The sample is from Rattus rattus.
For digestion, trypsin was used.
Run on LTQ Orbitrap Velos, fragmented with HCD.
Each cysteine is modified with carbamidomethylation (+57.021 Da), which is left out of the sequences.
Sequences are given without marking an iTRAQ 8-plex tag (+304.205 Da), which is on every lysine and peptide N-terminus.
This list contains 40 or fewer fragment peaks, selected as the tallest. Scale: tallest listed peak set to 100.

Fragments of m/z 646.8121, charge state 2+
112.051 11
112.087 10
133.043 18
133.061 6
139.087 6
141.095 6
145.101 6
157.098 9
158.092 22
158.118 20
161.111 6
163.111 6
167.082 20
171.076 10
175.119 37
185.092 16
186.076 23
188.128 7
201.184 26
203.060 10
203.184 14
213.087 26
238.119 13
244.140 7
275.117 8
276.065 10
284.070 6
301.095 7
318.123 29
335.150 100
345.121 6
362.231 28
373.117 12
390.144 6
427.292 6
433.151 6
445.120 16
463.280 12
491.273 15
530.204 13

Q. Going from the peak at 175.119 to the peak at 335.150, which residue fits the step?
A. Measured gap 160.031 versus residue mass 160.031: a match to cysteine (C) with carbamidomethylation.

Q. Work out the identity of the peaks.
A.
175.119	y1 +R
335.150	y2 +C
362.231	b1 +G
491.273	b2 +E
158.092	y1-NH3
318.123	y2-NH3
433.151	y3-NH3
530.204	y4-NH3
463.280	a2
157.098	PS-CO internal
167.082	PS-H2O internal
185.092	PS internal
213.087	PD internal
276.065	DC internal
373.117	PDC internal
112.087	imm(R-NH3)
133.043	imm(C(cam))

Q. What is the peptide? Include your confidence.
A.
1. GEPSAPDCR (confidence 99%)

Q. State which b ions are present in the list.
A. b1 and b2.

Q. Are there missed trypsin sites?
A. Zero.